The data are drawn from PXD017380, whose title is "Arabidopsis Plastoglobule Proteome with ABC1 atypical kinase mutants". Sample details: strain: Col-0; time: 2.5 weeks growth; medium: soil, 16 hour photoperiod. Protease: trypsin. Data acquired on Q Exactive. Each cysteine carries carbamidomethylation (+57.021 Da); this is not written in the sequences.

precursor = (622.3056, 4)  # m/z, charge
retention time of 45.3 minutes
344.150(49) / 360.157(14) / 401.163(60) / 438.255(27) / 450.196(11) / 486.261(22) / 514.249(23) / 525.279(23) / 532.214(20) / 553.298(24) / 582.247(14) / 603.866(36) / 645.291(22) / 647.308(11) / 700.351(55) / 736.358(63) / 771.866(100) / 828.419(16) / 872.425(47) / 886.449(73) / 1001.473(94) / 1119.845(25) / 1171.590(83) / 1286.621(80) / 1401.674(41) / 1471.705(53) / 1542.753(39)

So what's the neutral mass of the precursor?
2485.193 Da. Working: subtract the proton mass 1.00728 from the m/z, then multiply by 4.

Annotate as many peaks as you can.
[(553.30, "y4"), (886.45, "y6"), (1001.47, "y7"), (1171.59, "y9"), (1286.62, "y10"), (1471.71, "y12"), (736.36, "y12^2"), (1542.75, "y13"), (771.87, "y13^2"), (828.42, "y14^2"), (401.16, "b4"), (514.25, "b5"), (645.29, "b6"), (486.26, "a5")]

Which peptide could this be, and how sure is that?
GIDDIMVSLAANDGIDWFDYKK
Reliability: 99%

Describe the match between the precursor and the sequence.
By calculation the m/z is 622.3032, which means an error of +3.9 ppm.

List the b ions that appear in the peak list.
b4, b5 and b6.

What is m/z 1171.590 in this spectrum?
The ion y9 accounts for m/z 1171.590: the last 9 residues (GIDWFDYKK), charge 1+.

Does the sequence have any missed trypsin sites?
1 altogether: after K21.